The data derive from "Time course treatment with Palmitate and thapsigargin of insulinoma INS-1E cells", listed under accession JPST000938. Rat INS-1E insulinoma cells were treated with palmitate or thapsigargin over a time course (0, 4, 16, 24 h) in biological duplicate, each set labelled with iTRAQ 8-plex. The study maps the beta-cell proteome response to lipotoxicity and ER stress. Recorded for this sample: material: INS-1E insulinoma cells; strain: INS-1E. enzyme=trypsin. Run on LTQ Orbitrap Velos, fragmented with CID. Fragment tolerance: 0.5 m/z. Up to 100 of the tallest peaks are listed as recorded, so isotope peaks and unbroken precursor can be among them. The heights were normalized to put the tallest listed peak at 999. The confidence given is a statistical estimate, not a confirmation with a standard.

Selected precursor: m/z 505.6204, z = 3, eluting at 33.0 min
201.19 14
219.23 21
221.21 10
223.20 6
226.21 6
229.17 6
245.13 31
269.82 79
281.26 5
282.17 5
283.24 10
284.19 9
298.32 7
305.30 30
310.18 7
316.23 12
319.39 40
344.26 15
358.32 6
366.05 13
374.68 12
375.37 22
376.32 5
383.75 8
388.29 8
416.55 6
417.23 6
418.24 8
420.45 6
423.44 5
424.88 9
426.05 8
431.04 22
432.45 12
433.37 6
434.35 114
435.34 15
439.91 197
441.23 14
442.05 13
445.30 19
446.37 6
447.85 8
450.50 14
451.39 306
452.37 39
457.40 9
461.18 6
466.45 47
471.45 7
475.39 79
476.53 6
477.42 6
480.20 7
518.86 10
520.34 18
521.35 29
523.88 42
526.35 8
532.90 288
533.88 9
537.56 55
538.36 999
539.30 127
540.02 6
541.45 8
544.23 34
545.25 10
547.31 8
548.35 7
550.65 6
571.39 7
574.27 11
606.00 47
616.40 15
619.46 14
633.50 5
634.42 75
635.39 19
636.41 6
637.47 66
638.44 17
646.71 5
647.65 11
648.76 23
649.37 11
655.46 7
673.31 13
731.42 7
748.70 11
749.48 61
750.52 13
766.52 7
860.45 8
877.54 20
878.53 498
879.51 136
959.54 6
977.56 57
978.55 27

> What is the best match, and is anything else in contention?
[+304.2054]-ESLDEVSK[+304.2054]
Estimated probability: 0.99
Runners-up: none close

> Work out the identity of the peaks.
mz,ion
451.39,y1
538.36,y2
269.82,y2++
637.47,y3
319.39,y3++
434.35,b1
521.35,b2
634.42,b3
749.48,b4
878.53,b5
439.91,b5++
977.56,b6
523.88,b7-H2O++
435.34,b1 iso1
452.37,y1 iso1
539.30,y2 iso1
635.39,b3 iso1
638.44,y3 iso1
750.52,b4 iso1
879.51,b5 iso1
978.55,b6 iso1

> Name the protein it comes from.
Mitochondrial import inner membrane translocase subunit TIM44 (Timm44, O35094, Rattus norvegicus), residues 132 to 139.

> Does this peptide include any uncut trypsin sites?
No missed sites.

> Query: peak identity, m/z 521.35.
The identity of the m/z 521.35 peak is b2: the first 2 residues (ES), charge 1+.